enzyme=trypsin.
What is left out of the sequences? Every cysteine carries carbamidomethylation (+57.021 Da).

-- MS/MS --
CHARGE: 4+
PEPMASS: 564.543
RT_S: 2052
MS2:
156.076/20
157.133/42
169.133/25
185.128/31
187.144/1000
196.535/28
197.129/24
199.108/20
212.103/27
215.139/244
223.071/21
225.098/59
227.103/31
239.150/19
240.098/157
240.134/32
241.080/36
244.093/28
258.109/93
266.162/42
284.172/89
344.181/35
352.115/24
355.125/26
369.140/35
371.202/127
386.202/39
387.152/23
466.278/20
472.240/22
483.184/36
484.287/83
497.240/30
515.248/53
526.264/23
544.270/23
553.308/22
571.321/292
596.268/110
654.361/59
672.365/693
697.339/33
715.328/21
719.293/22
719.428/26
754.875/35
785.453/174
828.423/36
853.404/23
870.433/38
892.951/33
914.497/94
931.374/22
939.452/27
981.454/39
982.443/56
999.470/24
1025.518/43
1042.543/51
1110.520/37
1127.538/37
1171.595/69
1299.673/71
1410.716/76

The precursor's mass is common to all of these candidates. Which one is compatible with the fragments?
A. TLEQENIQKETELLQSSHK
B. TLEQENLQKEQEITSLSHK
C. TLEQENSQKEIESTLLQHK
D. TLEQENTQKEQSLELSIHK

B, that is, TLEQENLQKEQEITSLSHK. The matched b and y ions number 10 for A, 15 for B, 5 for C and 6 for D.

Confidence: confident, 99%
Assignments:
187.14,a2
672.37,y6
571.32,y5
215.14,b2
785.45,y7
240.10,internal-EQ-H2O
371.20,y3
914.50,y8
258.11,internal-EQ
284.17,y2
484.29,y4
1410.72,y12-NH3
1299.67,y11
1171.60,y10
654.36,y6-H2O
225.10,internal-SH
515.25,internal-KEQE
1042.54,y9
1025.52,y9-NH3
266.16,y2-H2O
386.20,internal-QKE
828.42,b7
369.14,internal-EQE-H2O
344.18,b3
244.09,internal-EN
939.45,b8-NH3
197.13,b2-H2O
387.15,internal-EQE
553.31,y5-H2O
472.24,b4
715.33,b6
466.28,y4-H2O